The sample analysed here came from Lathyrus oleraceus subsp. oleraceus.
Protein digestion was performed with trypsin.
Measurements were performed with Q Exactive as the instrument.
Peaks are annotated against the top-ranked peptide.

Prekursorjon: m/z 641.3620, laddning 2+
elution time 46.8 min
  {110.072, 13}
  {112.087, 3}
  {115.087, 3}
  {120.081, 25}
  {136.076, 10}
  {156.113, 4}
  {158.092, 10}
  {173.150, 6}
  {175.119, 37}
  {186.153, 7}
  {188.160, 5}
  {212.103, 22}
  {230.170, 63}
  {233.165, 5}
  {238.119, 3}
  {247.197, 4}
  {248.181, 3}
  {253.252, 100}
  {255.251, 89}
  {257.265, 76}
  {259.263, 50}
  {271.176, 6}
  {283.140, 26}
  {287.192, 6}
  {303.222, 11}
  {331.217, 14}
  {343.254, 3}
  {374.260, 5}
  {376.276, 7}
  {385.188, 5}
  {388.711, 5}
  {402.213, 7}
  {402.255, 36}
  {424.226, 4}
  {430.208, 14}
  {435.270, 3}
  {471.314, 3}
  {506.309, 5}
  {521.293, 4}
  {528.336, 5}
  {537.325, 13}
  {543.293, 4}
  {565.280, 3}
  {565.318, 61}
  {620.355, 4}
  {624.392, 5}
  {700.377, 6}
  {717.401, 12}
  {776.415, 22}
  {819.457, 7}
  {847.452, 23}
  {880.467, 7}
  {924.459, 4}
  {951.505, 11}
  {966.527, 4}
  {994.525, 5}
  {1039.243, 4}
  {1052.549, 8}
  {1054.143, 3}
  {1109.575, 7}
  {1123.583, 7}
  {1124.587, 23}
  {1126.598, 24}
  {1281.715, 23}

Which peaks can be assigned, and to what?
[(175.119, "y1"), (435.270, "y3"), (506.309, "y4"), (620.355, "y5"), (717.401, "y6"), (880.467, "y7"), (951.505, "y8"), (331.217, "b1"), (402.255, "b2"), (565.318, "b3"), (776.415, "b5"), (847.452, "b6"), (994.525, "b7"), (158.092, "y1-NH3"), (271.176, "y2-NH3"), (700.377, "y6-NH3"), (303.222, "a1"), (374.260, "a2"), (537.325, "a3"), (819.457, "a6"), (966.527, "a7"), (1281.715, "precursor"), (283.140, "int(PNA)"), (430.208, "int(PNAF)"), (543.293, "int(PNAFI)"), (112.087, "imm(R-NH3)"), (120.081, "imm(F)"), (136.076, "imm(Y)"), (230.170, "cleaved tag")]

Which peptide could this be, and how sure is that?
[+229.1629]-TAYPNAFIR 99%

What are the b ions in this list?
b1, b2, b3, b5, b6 and b7.

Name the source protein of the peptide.
Ribulose bisphosphate carboxylase small subunit, chloroplastic (RBCS, A0A9D5BGR9, Pisum sativum), residues 149 to 157.

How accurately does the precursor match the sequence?
Theoretical m/z = 641.3613, thus error = +1.1 ppm.